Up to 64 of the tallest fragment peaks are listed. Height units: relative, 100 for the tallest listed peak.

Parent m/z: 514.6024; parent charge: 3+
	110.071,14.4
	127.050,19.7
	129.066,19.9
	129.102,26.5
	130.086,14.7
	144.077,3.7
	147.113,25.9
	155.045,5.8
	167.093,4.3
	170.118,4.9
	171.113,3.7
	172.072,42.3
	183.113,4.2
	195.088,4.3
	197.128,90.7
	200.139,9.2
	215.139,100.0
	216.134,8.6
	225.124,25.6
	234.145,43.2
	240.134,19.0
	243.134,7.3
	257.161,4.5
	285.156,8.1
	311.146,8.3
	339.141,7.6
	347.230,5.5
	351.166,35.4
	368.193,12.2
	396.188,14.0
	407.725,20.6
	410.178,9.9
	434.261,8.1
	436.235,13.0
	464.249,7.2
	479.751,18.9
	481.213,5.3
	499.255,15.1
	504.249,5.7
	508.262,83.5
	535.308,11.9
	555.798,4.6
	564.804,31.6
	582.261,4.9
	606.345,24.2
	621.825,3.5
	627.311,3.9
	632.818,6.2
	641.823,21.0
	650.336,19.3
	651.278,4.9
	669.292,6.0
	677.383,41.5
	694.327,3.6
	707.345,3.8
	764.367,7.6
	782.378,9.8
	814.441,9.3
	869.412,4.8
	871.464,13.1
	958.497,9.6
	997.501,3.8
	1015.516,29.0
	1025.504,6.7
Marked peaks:
| m/z | ion |
|---|---|
| 147.113 | y1 +K |
| 234.145 | y2 +S |
| 347.230 | y3 +L |
| 434.261 | y4 +S |
| 535.308 | y5 +T |
| 606.345 | y6 +A |
| 677.383 | y7 +A |
| 814.441 | y8 +H |
| 407.725 | y8²⁺ |
| 871.464 | y9 +G |
| 436.235 | y9²⁺ |
| 958.497 | y10 +S |
| 479.751 | y10²⁺ |
| 1015.516 | y11 +G |
| 508.262 | y11²⁺ |
| 564.804 | y12²⁺ +I |
| 621.825 | y13²⁺ +N |
| 650.336 | y14²⁺ +G |
| 243.134 | b2 +EI |
| 504.249 | b11²⁺ |
| 129.102 | y1-H2O |
| 130.086 | y1-NH3 |
| 216.134 | y2-H2O |
| 997.501 | y11-H2O |
| 499.255 | y11-H2O²⁺ |
| 555.798 | y12-H2O²⁺ |
| 641.823 | y14-NH3²⁺ |
| 225.124 | b2-H2O |
| 396.188 | b4-H2O |
| 215.139 | a2 |
| 144.077 | int. GN-CO |
| 167.093 | int. GH-CO |
| 171.113 | int. IG |
| 172.072 | int. GN |
| 195.088 | int. GH |
| 285.156 | int. IGN |
| 339.141 | int. GSGH |
| 110.071 | H immonium |
Candidate: EIGNIGSGHAATSLSK
ID confidence: very strong, 99%
Calculated monoisotopic mass: 1540.7845 Da; Error: +0.5 ppm; Protein's organism: Dehalobacter restrictus

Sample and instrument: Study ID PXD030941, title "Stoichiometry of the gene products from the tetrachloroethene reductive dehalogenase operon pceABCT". The sample analysed here came from Dehalobacter restrictus. Cleavage enzyme: trypsin. MS instrument: Orbitrap Exploris 480 | fragmentation: HCD.